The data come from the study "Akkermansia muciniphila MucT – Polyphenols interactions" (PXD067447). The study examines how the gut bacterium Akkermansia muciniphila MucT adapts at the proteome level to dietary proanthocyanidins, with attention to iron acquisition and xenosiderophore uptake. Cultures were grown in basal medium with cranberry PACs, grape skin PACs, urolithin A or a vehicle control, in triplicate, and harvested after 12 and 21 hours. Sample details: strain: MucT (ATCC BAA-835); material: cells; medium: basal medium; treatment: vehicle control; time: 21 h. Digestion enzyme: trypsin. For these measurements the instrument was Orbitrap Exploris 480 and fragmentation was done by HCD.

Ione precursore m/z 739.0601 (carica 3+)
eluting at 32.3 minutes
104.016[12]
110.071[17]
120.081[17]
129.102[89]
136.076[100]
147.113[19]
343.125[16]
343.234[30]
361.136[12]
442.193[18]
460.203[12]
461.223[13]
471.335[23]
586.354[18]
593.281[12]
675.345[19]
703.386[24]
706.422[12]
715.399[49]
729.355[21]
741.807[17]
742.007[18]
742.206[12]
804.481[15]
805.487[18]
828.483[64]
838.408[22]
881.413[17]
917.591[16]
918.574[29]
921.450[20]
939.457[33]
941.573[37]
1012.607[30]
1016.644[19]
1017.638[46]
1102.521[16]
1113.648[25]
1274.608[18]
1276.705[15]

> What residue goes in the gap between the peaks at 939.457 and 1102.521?
Peak-to-peak difference 163.064; matches tyrosine (Y), residue mass 163.063.

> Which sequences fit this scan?
KLDGFNYTYTALLEDKPVK
Match probability: 99%
Other possibilities: -

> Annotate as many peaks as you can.
120.081 imm F; 129.102 y1-H2O; 136.076 imm Y; 147.113 y1; 343.234 y3; 461.223 b8-H2O++; 471.335 y4; 586.354 y5; 593.281 b10-H2O++; 675.345 b6; 715.399 y6; 828.483 y7; 838.408 b7; 921.450 b8-H2O; 939.457 b8; 941.573 y8; 1012.607 y9; 1102.521 b9; 1113.648 y10; 1274.608 b11; 1276.705 y11